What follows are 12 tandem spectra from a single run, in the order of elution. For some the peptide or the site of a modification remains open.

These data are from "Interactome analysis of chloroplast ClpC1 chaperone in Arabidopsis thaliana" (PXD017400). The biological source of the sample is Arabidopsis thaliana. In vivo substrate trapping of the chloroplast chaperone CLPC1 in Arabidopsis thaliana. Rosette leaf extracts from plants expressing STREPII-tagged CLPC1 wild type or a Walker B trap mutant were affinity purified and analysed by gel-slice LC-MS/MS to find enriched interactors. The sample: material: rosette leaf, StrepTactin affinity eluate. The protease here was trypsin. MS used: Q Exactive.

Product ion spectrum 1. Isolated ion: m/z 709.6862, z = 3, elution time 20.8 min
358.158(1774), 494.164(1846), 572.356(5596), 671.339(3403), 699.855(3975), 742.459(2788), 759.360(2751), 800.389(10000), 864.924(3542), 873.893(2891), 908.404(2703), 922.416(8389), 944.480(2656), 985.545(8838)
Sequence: AVLDEGGSGPGSN[Deamidated]GDAAVATRPK
Confidence: highly likely
Elemental formula: C87H143N27O35
Explained intensity: 76%
Protein match: Protein SUPPRESSOR OF K(+) TRANSPORT GROWTH DEFECT 1 (SKD1, Q9ZNT0)
Position in protein: 71-93
Neutral mass: 2126.037 Da
Order not shown by the fragments: A1-L3, G6-S8, P10-N13, G14-A16, A17-V18, A19-K23
Ion assignments:
y5 572.356
y7 742.459
y10 985.545
y14++ 671.339
y15++ 699.855
y18++ 800.389
y19++ 864.924
y20++ 922.416

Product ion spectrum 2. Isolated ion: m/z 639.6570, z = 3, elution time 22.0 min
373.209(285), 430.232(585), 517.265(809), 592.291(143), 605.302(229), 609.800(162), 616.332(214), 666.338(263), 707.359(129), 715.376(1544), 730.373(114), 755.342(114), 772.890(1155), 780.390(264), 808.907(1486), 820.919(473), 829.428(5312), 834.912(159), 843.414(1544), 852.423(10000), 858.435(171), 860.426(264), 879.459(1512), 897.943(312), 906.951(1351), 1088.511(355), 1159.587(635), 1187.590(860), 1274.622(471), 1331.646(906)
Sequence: NVSGEVIRW[Dioxidation]NNVSGPEK
Confidence: highly likely
Elemental formula: C81H129N25O29
Explained intensity: 58%
Neutral mass: 1915.949 Da
Order not shown by the fragments: N1-V2, E5-V6, R8-N10, P15-K17
Ion assignments:
y3 373.209
y4 430.232
y5 517.265
y6 616.332
y7 730.373
y10++ 609.800
y11++ 666.338
y13++ 780.390
y14++ 808.907
y15++ 852.423
b10 1187.590
b14++ 772.890
y12-NH3++ 707.359
y15-H2O++ 843.414
a10 1159.587

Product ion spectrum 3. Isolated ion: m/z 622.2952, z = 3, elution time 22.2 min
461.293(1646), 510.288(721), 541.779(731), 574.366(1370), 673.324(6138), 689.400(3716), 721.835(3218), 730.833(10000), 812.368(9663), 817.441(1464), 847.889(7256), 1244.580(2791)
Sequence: GLAYDTSD[Dehydrated]DQQDITRGK
Confidence: less likely
Other possibilities: GLAYDTSDD[Dehydrated]QQDITRGK (less likely); GLAYDTS[Dehydrated]DDQQDITRGK (less likely)
Positional isomers that this scan does not fully resolve.
Neutral mass: 1863.864 Da
Ion assignments (top candidate):
y5 574.366
y6 689.400
y7 817.441
y11 1244.580
y12++ 673.324
y13++ 730.833
y14++ 812.368
y15++ 847.889
y13-H2O++ 721.835

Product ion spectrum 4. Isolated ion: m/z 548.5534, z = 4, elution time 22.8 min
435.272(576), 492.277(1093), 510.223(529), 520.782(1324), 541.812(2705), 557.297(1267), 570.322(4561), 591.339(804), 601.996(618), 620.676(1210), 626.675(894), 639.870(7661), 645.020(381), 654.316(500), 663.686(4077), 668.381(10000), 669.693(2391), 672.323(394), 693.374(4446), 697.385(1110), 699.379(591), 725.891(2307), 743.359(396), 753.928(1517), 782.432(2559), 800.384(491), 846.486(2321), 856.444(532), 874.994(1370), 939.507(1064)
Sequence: LAEEGKLDPVVGRQPQIE[Carbamidomethyl]R
Confidence: more likely than not
Neutral mass: 2190.184 Da
Ion assignments:
y5 699.379
y7++ 492.277
y8++ 520.782
y9++ 570.322
y11++ 668.381
y12++ 725.891
y13++ 782.432
y14++ 846.486
y15++ 874.994
y16++ 939.507
y16+++ 626.675
y17+++ 669.693
y18+++ 693.374
b8 856.444

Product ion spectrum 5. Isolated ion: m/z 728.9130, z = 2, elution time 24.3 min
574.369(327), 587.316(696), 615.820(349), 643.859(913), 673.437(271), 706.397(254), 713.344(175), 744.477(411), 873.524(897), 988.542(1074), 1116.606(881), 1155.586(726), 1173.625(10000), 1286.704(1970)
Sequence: unknown
Neutral mass: 1455.811 Da

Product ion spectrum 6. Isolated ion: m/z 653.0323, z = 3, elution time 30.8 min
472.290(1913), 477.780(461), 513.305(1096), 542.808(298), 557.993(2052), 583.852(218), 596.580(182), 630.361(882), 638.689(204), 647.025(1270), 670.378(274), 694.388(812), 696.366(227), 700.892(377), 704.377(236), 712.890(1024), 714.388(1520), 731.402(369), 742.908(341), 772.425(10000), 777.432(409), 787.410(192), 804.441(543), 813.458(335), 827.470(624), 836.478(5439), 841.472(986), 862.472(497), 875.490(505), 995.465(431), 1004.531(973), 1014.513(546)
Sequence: [Formyl]-GTVKVGETVDLVGLRETR
Confidence: less likely
Other possibilities: GT[Formyl]VKVGETVDLVGLRETR (less likely)
Positional isomers that this scan does not fully resolve.
Neutral mass: 1956.075 Da
Ion assignments (top candidate):
y8++ 472.290
y12++ 694.388
y14++ 772.425
y15++ 836.478
b5 513.305
b10 1014.513
b16++ 841.472
y6-NH3 714.388
y7-NH3 813.458
y15-H2O++ 827.470
parent-H2O+++ 647.025

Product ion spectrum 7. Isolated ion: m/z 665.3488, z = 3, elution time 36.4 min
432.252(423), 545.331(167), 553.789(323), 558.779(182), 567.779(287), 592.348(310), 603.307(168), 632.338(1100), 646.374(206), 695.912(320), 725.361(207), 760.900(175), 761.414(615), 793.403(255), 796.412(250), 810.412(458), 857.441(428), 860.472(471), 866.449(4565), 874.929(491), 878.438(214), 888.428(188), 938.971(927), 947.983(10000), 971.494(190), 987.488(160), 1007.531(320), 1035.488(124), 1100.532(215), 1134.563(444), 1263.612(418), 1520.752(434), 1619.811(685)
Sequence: VYD[Dehydrated]DEVRKFVESLGVEK
Confidence: less likely
Other possibilities: VYDD[Dehydrated]EVRKFVESLGVEK (less likely); VYDDE[Dehydrated]VRKFVESLGVEK (less likely)
Positional isomers that this scan does not fully resolve.
Neutral mass: 1993.025 Da
Ion assignments (top candidate):
y4 432.252
y5 545.331
y7 761.414
y8 860.472
y9 1007.531
y11++ 646.374
y12++ 695.912
y15++ 866.449
y16++ 947.983
b8 987.488
b9 1134.563
b9++ 567.779
b12++ 725.361
b14 1619.811
b14++ 810.412
y15-H2O++ 857.441
y16-H2O++ 938.971
b9-H2O++ 558.779

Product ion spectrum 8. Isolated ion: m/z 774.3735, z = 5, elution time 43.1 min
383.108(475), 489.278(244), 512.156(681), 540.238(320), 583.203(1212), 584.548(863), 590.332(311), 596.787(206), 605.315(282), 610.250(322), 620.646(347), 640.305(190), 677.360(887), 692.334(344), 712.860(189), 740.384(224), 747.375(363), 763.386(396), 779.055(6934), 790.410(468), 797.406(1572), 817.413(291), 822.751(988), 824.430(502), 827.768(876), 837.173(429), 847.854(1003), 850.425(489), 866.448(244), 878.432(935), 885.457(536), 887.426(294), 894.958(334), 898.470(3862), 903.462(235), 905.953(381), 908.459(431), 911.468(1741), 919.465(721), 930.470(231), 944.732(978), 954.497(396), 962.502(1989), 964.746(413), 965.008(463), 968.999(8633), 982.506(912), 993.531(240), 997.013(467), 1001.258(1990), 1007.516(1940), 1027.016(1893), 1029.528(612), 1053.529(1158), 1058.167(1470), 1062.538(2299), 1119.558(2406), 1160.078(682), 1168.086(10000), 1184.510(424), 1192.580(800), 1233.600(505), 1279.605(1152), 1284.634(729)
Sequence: SAAEEALQSFSGVTMPNAEQPFRLNWASFSTGEKR, carrying an aluminium ion in place of three protons (+23.958 Da) at an undetermined site
Confidence: highly likely
Neutral mass: 3866.831 Da
Ion assignments:
y4 489.278
y5 590.332
y6 677.360
y7 824.430
y8 911.468
y9 982.506
y15++ 898.470
y16++ 962.502
y17++ 1027.016
y18++ 1062.538
y19++ 1119.558
y20++ 1168.086
y20+++ 779.055
y21++ 1233.600
y21+++ 822.751
y24+++ 908.459
y28+++ 1058.167
b4 383.108
b5 512.156
b6 583.203
y18-H2O++ 1053.529

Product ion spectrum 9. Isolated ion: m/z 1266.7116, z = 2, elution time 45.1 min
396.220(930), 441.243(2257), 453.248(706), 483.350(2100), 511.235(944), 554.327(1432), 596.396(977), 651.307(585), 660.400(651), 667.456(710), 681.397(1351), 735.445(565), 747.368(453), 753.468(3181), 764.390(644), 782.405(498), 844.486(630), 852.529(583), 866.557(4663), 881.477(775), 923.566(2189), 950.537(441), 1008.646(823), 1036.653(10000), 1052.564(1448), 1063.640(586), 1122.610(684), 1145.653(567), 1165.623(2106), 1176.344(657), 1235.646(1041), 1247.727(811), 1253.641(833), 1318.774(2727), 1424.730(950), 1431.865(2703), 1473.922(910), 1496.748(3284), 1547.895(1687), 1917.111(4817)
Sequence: AGQLALKALGLPNAIDGTLVGNLSPE
Confidence: highly likely
Elemental formula: C112H190N30O36
Explained intensity: 64%
Neutral mass: 2531.409 Da
Cleavage: one end was not made by the enzyme
Order not shown by the fragments: A1-A5, K7-A8, P12-N13, D16-V20, G21-E26
Ion assignments:
y15 1496.748
b5 441.243
b6 554.327
b8 753.468
b9 866.557
b10 923.566
b11 1036.653
b13 1247.727
b14 1318.774
b15 1431.865
b20 1917.111
b8-H2O 735.445
b18-NH3++ 844.486
b20-NH3++ 950.537
internal LPNA 396.220

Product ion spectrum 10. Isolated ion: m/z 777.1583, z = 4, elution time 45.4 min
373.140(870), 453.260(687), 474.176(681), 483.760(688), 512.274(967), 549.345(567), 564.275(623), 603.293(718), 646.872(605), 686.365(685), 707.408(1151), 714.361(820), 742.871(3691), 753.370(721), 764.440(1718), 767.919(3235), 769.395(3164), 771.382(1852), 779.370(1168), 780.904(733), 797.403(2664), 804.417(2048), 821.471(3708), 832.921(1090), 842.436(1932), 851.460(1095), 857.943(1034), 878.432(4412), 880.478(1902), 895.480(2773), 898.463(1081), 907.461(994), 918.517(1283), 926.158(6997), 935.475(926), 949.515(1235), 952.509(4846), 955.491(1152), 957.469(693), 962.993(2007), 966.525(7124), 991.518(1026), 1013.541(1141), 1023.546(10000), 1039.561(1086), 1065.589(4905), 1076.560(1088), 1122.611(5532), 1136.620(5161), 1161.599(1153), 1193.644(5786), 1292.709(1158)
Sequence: unknown
Neutral mass: 3104.604 Da

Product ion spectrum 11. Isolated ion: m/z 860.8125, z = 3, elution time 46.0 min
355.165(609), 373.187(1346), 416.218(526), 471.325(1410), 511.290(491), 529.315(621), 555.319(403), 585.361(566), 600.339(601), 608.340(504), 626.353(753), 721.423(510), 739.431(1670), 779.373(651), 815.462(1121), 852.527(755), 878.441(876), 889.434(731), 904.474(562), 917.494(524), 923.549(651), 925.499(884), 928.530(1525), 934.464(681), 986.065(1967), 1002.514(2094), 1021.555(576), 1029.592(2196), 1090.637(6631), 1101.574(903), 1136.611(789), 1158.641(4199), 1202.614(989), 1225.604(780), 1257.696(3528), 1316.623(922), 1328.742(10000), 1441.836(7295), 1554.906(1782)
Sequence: GDDIPIISGSALLAVETLTENPKVK
Confidence: highly likely
Elemental formula: C114H194N28O39
Explained intensity: 64%
Neutral mass: 2579.416 Da
Cleavage: one end was not made by the enzyme
Order not shown by the fragments: G1-I4, P5-A11, T19-E20, P22-K25
Ion assignments:
y4 471.325
y5 585.361
y7 815.462
y8 928.530
y9 1029.592
y10 1158.641
y11 1257.696
y12 1328.742
y13 1441.836
y13++ 721.423
y14 1554.906
y21++ 1090.637

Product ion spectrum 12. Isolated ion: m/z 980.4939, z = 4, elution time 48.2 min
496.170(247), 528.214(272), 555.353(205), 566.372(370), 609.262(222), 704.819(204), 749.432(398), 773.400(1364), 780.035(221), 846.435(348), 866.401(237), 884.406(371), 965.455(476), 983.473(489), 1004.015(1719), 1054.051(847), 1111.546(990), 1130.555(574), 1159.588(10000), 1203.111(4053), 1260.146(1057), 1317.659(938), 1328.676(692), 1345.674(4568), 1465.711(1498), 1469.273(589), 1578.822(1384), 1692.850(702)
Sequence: AVEN[Deamidated]GPDLSVFVGDLSPDVTDVLLHETFSDRYPSVK
Confidence: more likely than not
Neutral mass: 3917.946 Da
Ion assignments:
y6 749.432
y12 1465.711
y13 1578.822
y14++ 846.435
y17++ 1004.015
y20++ 1159.588
y20+++ 773.400
y21++ 1203.111
y24++ 1345.674
b9 884.406
b10 983.473
b11 1130.555
b9-H2O 866.401
b10-H2O 965.455